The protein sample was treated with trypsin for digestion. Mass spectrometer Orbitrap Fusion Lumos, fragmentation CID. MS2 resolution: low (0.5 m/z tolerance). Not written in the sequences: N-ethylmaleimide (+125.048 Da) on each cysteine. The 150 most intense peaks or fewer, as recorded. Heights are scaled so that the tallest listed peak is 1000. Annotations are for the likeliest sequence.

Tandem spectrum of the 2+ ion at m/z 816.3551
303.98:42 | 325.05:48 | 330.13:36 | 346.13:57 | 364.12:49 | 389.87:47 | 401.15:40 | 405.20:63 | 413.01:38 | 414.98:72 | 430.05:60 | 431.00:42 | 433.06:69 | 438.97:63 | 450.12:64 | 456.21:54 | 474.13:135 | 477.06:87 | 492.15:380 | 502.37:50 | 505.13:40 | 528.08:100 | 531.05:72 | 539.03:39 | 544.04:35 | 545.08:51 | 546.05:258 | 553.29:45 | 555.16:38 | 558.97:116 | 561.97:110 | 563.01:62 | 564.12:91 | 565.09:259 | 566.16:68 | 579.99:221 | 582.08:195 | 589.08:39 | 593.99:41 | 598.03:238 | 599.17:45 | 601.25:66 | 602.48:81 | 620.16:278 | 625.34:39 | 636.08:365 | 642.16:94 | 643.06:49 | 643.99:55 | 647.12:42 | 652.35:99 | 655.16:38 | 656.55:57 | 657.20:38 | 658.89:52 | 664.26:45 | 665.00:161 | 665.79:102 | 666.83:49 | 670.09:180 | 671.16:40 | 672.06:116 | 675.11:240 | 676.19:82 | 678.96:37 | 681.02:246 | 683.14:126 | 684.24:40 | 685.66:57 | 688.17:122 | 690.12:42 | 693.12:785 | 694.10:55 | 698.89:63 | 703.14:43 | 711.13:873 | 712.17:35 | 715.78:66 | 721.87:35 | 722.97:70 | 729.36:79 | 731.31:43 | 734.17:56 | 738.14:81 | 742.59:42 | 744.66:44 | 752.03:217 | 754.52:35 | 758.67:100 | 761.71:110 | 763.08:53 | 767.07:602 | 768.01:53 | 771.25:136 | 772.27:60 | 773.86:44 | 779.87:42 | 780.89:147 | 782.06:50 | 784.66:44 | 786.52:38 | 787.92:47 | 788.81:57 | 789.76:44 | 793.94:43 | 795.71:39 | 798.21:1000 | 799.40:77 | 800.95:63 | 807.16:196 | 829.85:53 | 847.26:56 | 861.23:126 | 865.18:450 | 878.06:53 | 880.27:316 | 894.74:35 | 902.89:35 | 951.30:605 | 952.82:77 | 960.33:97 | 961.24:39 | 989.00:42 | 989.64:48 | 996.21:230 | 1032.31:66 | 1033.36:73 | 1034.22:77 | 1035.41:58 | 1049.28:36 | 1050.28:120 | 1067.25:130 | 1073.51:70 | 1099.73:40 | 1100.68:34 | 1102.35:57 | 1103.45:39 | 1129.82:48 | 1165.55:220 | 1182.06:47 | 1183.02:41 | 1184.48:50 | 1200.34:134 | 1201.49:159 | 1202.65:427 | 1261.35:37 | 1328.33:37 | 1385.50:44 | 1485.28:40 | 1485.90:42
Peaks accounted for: y4 450.12 | y5 565.09 | y6 636.08 | y7 767.07 | y8 880.27 | y9 951.30 | y10 1050.28 | y13 1385.50 | y13++ 693.12 | y14++ 758.67 | b3 303.98 | b5 582.08 | b6 681.02 | b7 752.03 | b8 865.18 | b9 996.21 | b10 1067.25 | y4-NH3 433.06 | y10-H2O 1032.31 | y10-NH3 1033.36 | b5-H2O 564.12 | b7-H2O 734.17 | b8-H2O 847.26 | b10-H2O 1049.28 | a4 438.97 | p-H2O++ 807.16 | y5 isotope 566.16 | y7 isotope 768.01
Possible peptides:
- DMGYDVAIMADSTSR, 0.99
Modifications: none
Formula: C66H106N18O26S2
Neutral mass: 1630.696 Da